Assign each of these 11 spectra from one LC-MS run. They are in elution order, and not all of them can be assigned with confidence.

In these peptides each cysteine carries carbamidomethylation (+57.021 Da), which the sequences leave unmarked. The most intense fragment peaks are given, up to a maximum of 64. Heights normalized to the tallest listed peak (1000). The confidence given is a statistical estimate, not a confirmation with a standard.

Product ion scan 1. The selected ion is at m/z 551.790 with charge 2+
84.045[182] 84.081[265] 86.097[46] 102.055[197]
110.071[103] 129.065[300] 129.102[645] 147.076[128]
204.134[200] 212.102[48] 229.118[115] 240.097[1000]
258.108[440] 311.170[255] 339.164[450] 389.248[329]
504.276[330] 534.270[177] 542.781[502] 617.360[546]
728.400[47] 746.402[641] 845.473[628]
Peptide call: EQVELDGKGK
Probability correct: 0.99
Intensity explained: 86% | Bonds covered: 6 of 9 | Measured neutral mass: 1101.565 Da
Annotated peaks:
84.045[182] [imm(E-H2O)] 84.081[265] [imm(K-NH3)] 86.097[46] [imm(L/I)] 102.055[197] [a1+]
110.071[103] [none] 129.065[300] [none] 129.102[645] [y1-H2O+] 147.076[128] [none]
204.134[200] [y2+] 212.102[48] [none] 229.118[115] [internal VE] 240.097[1000] [b2-H2O+]
258.108[440] [b2+] 311.170[255] [none] 339.164[450] [b3-H2O+] 389.248[329] [y4+]
504.276[330] [y5+] 534.270[177] [none] 542.781[502] [precursor-H2O++] 617.360[546] [y6+]
728.400[47] [none] 746.402[641] [y7+] 845.473[628] [y8+]

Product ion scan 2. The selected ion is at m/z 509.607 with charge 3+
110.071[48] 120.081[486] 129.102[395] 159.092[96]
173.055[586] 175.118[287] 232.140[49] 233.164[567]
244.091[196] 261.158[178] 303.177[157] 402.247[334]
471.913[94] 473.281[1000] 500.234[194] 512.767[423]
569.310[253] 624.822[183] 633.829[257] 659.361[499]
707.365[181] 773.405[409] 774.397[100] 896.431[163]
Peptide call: LFEIKENGQHVGR
Probability correct: 0.99
Intensity explained: 44% | Bonds covered: 7 of 12 | Measured neutral mass: 1525.799 Da
Annotated peaks:
110.071[48] [imm(H)] 120.081[486] [imm(F)] 129.102[395] [none] 159.092[96] [none]
173.055[586] [none] 175.118[287] [y1+] 232.140[49] [y2+] 233.164[567] [a2+]
244.091[196] [none] 261.158[178] [b2+] 303.177[157] [none] 402.247[334] [none]
471.913[94] [y12+++] 473.281[1000] [none] 500.234[194] [none] 512.767[423] [y9++]
569.310[253] [y10++] 624.822[183] [y11-H2O++] 633.829[257] [y11++] 659.361[499] [none]
707.365[181] [y12++] 773.405[409] [none] 774.397[100] [none] 896.431[163] [y8+]
Probably mixed in: DGANWAVQR/2 at m/z 508.75, with b2+ 173.055, b3+ 244.091, y2+ 303.177, y3+ 402.247, y4+ 473.281, y5+ 659.361, y6+ 773.405

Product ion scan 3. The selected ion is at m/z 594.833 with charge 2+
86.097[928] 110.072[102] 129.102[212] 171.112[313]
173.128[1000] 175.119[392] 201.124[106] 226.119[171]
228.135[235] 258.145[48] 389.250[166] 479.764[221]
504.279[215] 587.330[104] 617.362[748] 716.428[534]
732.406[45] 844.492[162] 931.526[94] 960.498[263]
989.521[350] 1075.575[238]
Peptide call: LGSSQVLDTIR
Probability correct: 0.99
Intensity explained: 61% | Bonds covered: 9 of 10 | Measured neutral mass: 1187.651 Da
Annotated peaks:
86.097[928] [imm(L/I)] 110.072[102] [none] 129.102[212] [none] 171.112[313] [b2+]
173.128[1000] [none] 175.119[392] [y1+] 201.124[106] [none] 226.119[171] [none]
228.135[235] [internal QV] 258.145[48] [b3+] 389.250[166] [y3+] 479.764[221] [none]
504.279[215] [y4+] 587.330[104] [none] 617.362[748] [y5+] 716.428[534] [y6+]
732.406[45] [none] 844.492[162] [y7+] 931.526[94] [y8+] 960.498[263] [none]
989.521[350] [none] 1075.575[238] [y10+]

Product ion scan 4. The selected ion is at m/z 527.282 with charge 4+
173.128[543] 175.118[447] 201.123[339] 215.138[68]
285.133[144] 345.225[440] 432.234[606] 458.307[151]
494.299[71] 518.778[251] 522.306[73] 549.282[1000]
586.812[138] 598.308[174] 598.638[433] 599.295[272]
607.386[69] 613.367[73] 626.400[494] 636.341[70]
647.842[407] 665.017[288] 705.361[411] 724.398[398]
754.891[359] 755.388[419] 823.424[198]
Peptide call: LSLFHVDERLEGDHLVAR
Probability correct: 0.99
Intensity explained: 71% | Bonds covered: 11 of 17 | Measured neutral mass: 2105.099 Da
Annotated peaks:
173.128[543] [a2+] 175.118[447] [y1+] 201.123[339] [b2+] 215.138[68] [none]
285.133[144] [internal FH] 345.225[440] [y3+] 432.234[606] [y11+++] 458.307[151] [y4+]
494.299[71] [none] 518.778[251] [none] 522.306[73] [none] 549.282[1000] [b9++]
586.812[138] [none] 598.308[174] [y15+++] 598.638[433] [none] 599.295[272] [none]
607.386[69] [none] 613.367[73] [none] 626.400[494] [none] 636.341[70] [none]
647.842[407] [y11++] 665.017[288] [y17+++] 705.361[411] [y12++] 724.398[398] [none]
754.891[359] [y13++] 755.388[419] [y13++ 13C] 823.424[198] [y14++]

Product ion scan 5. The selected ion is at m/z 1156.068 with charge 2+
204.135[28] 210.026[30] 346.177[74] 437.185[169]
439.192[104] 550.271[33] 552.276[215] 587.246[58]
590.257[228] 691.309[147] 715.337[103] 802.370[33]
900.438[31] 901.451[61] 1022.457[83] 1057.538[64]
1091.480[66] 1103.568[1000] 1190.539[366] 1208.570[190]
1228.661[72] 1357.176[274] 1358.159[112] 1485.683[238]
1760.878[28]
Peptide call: VDSHLYSGYSVPPNYDSLIGK
Probability correct: 0.90
Intensity explained: 59% | Bonds covered: 7 of 20 | Measured neutral mass: 2310.121 Da
Annotated peaks:
204.135[28] [y2+] 210.026[30] [none] 346.177[74] [none] 437.185[169] [none]
439.192[104] [b4+] 550.271[33] [none] 552.276[215] [b5+] 587.246[58] [internal PPNYD]
590.257[228] [none] 691.309[147] [none] 715.337[103] [b6+] 802.370[33] [b7+]
900.438[31] [none] 901.451[61] [none] 1022.457[83] [b9+] 1057.538[64] [none]
1091.480[66] [b10-H2O+] 1103.568[1000] [y10+] 1190.539[366] [b11-H2O+] 1208.570[190] [b11+]
1228.661[72] [none] 1357.176[274] [none] 1358.159[112] [none] 1485.683[238] [none]
1760.878[28] [none]

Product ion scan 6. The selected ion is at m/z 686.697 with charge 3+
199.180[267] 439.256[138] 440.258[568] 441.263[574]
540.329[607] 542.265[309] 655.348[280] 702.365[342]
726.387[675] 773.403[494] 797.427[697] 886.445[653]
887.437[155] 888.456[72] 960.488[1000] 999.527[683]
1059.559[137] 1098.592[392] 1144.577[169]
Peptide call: GVLHTTGGYLVYAALTHER
Probability correct: 0.90
Intensity explained: 63% | Bonds covered: 7 of 18 | Measured neutral mass: 2057.069 Da
Annotated peaks:
199.180[267] [none] 439.256[138] [none] 440.258[568] [none] 441.263[574] [none]
540.329[607] [none] 542.265[309] [y4+] 655.348[280] [y5+] 702.365[342] [b14++]
726.387[675] [y6+] 773.403[494] [none] 797.427[697] [y7+] 886.445[653] [b9+]
887.437[155] [none] 888.456[72] [none] 960.488[1000] [y8+] 999.527[683] [b10+]
1059.559[137] [y9+] 1098.592[392] [b11+] 1144.577[169] [none]

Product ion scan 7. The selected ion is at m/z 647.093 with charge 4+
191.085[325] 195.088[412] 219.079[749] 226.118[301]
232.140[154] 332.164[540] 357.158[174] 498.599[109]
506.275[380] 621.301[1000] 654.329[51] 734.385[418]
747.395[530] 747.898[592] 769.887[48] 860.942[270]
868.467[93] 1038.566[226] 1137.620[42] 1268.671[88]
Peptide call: GHPSLSAQADGLHPAVLSLIDMTVR
Probability correct: 0.60
Measured neutral mass: 2584.343 Da
Annotated peaks:
191.085[325] [none] 195.088[412] [b2+] 219.079[749] [none] 226.118[301] [none]
232.140[154] [none] 332.164[540] [internal MTV] 357.158[174] [none] 498.599[109] [none]
506.275[380] [y4+] 621.301[1000] [y5+] 654.329[51] [none] 734.385[418] [y6+]
747.395[530] [none] 747.898[592] [none] 769.887[48] [b16++] 860.942[270] [b18-H2O++]
868.467[93] [none] 1038.566[226] [none] 1137.620[42] [none] 1268.671[88] [none]

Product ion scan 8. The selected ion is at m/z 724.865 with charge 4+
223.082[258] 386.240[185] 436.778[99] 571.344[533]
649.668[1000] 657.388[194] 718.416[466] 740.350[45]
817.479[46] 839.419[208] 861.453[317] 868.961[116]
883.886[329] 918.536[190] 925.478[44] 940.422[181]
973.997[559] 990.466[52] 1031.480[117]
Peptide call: AAMHLDTVFSFCDRDLVTVFPEVVK
Probability correct: 0.90
Intensity explained: 43% | Bonds covered: 8 of 24 | Measured neutral mass: 2895.431 Da
Annotated peaks:
223.082[258] [none] 386.240[185] [none] 436.778[99] [none] 571.344[533] [y5+]
649.668[1000] [none] 657.388[194] [none] 718.416[466] [y6+] 740.350[45] [b7+]
817.479[46] [y7+] 839.419[208] [b8+] 861.453[317] [none] 868.961[116] [none]
883.886[329] [b15++] 918.536[190] [y8+] 925.478[44] [none] 940.422[181] [b16++]
973.997[559] [none] 990.466[52] [none] 1031.480[117] [b18-H2O++]

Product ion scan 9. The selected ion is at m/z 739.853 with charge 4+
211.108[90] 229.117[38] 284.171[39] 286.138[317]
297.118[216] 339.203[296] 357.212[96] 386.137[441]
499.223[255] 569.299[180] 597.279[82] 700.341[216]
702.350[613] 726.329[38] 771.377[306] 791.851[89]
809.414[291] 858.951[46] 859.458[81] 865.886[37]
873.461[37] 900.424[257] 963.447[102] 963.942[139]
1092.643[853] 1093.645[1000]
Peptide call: VPAMFGGPWDAHGQMFLTLEAMGVEHK
Probability correct: 0.90
Intensity explained: 27% | Bonds covered: 7 of 26 | Measured neutral mass: 2955.383 Da
Annotated peaks:
211.108[90] [none] 229.117[38] [none] 284.171[39] [y2+] 286.138[317] [internal GVE]
297.118[216] [none] 339.203[296] [none] 357.212[96] [none] 386.137[441] [none]
499.223[255] [none] 569.299[180] [y5+] 597.279[82] [none] 700.341[216] [y6+]
702.350[613] [none] 726.329[38] [b14++] 771.377[306] [y7+] 791.851[89] [b15++]
809.414[291] [none] 858.951[46] [none] 859.458[81] [none] 865.886[37] [none]
873.461[37] [none] 900.424[257] [y8+] 963.447[102] [b18-H2O++] 963.942[139] [b18-NH3++]
1092.643[853] [none] 1093.645[1000] [none]

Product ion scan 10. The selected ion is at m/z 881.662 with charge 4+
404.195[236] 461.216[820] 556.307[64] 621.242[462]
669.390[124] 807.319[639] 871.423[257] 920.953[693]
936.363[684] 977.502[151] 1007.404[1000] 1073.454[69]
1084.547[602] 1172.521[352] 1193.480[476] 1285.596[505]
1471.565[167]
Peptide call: HVTDASFEADVLKAEGAVLVDYWAEWCGPCK
Probability correct: 0.99
Intensity explained: 97% | Bonds covered: 15 of 30 | Measured neutral mass: 3522.619 Da
Annotated peaks:
404.195[236] [y3+] 461.216[820] [y4+] 556.307[64] [none] 621.242[462] [y5+]
669.390[124] [none] 807.319[639] [y6+] 871.423[257] [b17++] 920.953[693] [b18++]
936.363[684] [y7+] 977.502[151] [b19++] 1007.404[1000] [y8+] 1073.454[69] [b10+]
1084.547[602] [b21++] 1172.521[352] [b11+] 1193.480[476] [y9+] 1285.596[505] [b12+]
1471.565[167] [y11+]

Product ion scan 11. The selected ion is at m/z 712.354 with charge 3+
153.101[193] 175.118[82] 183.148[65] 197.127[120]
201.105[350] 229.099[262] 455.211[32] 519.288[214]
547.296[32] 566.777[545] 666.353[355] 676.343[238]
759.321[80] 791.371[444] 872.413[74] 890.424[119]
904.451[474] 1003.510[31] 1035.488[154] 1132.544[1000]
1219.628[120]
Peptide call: FGLEGGESLIPMLDEMIQR
Probability correct: 0.90
Intensity explained: 78% | Bonds covered: 8 of 18 | Measured neutral mass: 2134.040 Da
Annotated peaks:
153.101[193] [none] 175.118[82] [y1+] 183.148[65] [none] 197.127[120] [none]
201.105[350] [internal PM-CO] 229.099[262] [internal PM] 455.211[32] [none] 519.288[214] [none]
547.296[32] [y4+] 566.777[545] [y9++] 666.353[355] [none] 676.343[238] [y5+]
759.321[80] [b8-H2O+] 791.371[444] [y6+] 872.413[74] [b9-H2O+] 890.424[119] [b9+]
904.451[474] [y7+] 1003.510[31] [b10+] 1035.488[154] [y8+] 1132.544[1000] [y9+]
1219.628[120] [none]

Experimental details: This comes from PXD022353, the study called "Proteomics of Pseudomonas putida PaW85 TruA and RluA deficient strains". Species: Pseudomonas putida KT2440. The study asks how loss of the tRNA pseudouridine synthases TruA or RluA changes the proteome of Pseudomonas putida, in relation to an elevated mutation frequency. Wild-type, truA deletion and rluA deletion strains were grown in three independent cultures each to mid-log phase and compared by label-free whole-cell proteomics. Experimental condition: strain: PaW85 (KT2440 isogenic); material: whole cells; genotype: wild type; medium: M9 glucose + casamino acids; time: mid-log phase. The enzyme used for digestion was trypsin. The experiment used LTQ Orbitrap XL as its mass spectrometer.